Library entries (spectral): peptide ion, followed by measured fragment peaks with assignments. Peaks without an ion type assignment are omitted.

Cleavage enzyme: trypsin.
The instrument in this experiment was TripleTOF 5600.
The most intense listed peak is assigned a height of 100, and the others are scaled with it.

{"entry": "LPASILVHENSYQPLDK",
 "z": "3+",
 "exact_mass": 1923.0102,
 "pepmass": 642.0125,
 "ions": {"129.101": [25, "y1-H2O"], "262.142": [48, "y2"], "369.210": [33, "b4"], "472.274": [84, "y4"], "582.325": [17, "y5-H2O"], "604.315": [100, "y16+++"], "665.327": [15, "y11++"], "778.417": [15, "y13++"], "821.914": [15, "y14++"], "850.425": [31, "y7"], "857.436": [77, "y15++"], "905.971": [39, "y16++"], "1093.523": [31, "y9"], "1442.716": [15, "y12"], "1624.839": [15, "y14-H2O"]}}
P(correct): 99%

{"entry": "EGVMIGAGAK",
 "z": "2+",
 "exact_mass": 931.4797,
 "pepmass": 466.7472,
 "ions": {"147.110": [22, "y1"], "169.063": [22, "b2-H2O"], "258.146": [28, "a3"], "275.176": [54, "y3"], "399.174": [33, "b4-H2O"], "403.233": [100, "y5"], "516.320": [47, "y6"], "647.357": [65, "y7"]}}
P(correct): 99%

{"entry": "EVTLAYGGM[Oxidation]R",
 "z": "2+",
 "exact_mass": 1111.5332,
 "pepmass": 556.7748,
 "ions": {"185.127": [20, "internal-LA"], "201.121": [27, "a2"], "436.194": [27, "y4"], "599.271": [82, "y5"], "606.295": [55, "y6-CH4SO"], "670.288": [100, "y6"], "719.386": [18, "y7-CH4SO"], "783.380": [29, "y7"], "884.436": [90, "y8"]}}
P(correct): 99%

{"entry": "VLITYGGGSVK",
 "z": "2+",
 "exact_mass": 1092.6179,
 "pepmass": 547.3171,
 "ions": {"185.164": [55, "a2"], "213.159": [73, "b2"], "390.238": [18, "y4"], "441.245": [36, "y9++"], "504.281": [51, "y6"], "667.336": [41, "y7"], "768.383": [87, "y8"], "863.468": [14, "y9-H2O"], "881.467": [100, "y9"], "994.571": [28, "y10"]}}
P(correct): 99%